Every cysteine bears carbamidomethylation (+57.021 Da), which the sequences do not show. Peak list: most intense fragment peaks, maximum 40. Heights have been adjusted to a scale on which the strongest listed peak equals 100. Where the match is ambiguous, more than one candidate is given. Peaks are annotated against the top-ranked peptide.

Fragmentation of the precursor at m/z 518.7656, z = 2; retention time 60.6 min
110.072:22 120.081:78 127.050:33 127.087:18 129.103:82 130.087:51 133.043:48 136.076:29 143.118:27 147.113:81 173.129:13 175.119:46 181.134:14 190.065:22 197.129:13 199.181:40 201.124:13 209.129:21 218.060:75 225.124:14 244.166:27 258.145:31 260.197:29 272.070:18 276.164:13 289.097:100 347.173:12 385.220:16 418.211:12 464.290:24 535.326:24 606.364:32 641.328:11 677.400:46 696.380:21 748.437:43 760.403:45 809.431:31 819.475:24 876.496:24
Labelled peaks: [(147.113, "y1"), (260.197, "y2"), (464.290, "y4"), (535.326, "y5"), (606.364, "y6"), (677.400, "y7"), (748.437, "y8"), (819.475, "y9"), (876.496, "y10"), (218.060, "b2"), (289.097, "b3"), (129.103, "y1-18"), (130.087, "y1-17"), (133.043, "a1"), (190.065, "a2"), (347.173, "AAGF internal"), (120.081, "immonium F")]
Proposed sequence: CGAAAAAGFLK (high)
PTMs: only the fixed ones
Chemical formula: C45H73N13O13S
Theoretical neutral mass: 1035.5172 Da
Mass error: -0.5 ppm
Share of listed intensity explained: 60%
Bonds covered: 9 of 10
Protein: Cytosol aminopeptidase domain-containing protein (101742623, A0A8R1WH99)
Organism: Bombyx mori
Residues whose order the peaks leave open: G8-F9

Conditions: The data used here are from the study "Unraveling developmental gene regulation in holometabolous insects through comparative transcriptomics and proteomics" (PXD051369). Sample organism: Bombyx mori. Enzyme used for proteolysis: trypsin. Instrument: Orbitrap Exploris 480; fragmentation: HCD.